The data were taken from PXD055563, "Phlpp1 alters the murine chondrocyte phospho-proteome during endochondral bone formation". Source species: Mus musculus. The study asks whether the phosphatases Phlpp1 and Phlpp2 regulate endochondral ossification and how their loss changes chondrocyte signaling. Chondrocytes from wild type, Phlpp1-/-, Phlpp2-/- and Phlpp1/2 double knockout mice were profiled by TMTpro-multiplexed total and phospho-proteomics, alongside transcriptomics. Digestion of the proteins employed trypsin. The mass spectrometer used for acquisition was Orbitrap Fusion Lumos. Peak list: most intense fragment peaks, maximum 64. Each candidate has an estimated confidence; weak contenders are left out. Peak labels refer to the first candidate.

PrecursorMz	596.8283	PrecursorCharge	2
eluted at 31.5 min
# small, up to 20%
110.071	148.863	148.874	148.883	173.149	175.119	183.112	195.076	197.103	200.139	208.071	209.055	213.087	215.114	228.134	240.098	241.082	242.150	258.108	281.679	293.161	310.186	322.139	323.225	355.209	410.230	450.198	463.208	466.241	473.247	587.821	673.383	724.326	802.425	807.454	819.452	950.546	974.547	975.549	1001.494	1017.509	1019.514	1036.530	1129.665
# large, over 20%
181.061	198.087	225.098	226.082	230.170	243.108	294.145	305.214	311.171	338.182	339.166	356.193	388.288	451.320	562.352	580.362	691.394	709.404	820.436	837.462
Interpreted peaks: 451.320 y1, 580.362 y2, 709.404 y3, 837.462 y4, 950.546 y5, 243.108 b2, 356.193 b3, 562.352 y2-H2O, 691.394 y3-H2O, 819.452 y4-H2O, 820.436 y4-NH3, 410.230 y4-H2O²⁺, 225.098 b2-H2O, 226.082 b2-NH3, 338.182 b3-H2O, 339.166 b3-NH3, 466.241 b4-H2O, 724.326 b6-H2O, 215.114 a2, 587.821 p-H2O²⁺, 200.139 internal NL-CO, 228.134 internal NL, 240.098 internal QE-H2O, 242.150 internal LQ, 258.108 internal QE, 305.214 tag ion
Candidate: QNLQEEK[TMTpro] (near certain, 99%)
Mods: a TMTpro tag on K7 | Chemical formula: C44[13C]7H86N12[15N]2O18 | Cleavages seen: 5 of 6 | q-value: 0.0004 | Protein's organism: Mus musculus | Residues whose order the peaks leave open: Q1-N2